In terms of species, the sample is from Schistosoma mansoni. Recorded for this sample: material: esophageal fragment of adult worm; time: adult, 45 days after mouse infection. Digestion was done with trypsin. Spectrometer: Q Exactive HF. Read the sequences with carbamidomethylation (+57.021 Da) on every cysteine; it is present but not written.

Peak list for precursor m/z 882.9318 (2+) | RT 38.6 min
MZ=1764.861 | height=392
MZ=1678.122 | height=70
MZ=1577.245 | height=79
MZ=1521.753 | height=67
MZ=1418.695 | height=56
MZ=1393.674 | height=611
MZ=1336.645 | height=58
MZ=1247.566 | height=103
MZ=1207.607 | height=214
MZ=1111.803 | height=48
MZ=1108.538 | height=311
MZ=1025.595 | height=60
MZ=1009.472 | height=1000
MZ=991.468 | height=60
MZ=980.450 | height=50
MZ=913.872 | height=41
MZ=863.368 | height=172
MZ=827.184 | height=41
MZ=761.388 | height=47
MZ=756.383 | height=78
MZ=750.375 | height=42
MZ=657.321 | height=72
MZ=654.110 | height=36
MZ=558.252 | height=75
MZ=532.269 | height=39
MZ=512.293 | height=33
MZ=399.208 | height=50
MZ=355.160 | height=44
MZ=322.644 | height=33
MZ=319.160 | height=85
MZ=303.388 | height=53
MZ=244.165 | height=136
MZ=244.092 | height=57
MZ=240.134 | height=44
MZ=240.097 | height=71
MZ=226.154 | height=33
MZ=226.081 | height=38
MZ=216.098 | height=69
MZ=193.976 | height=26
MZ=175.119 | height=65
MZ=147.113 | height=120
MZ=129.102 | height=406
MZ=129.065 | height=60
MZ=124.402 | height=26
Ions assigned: none
Possible sequences: no reliable match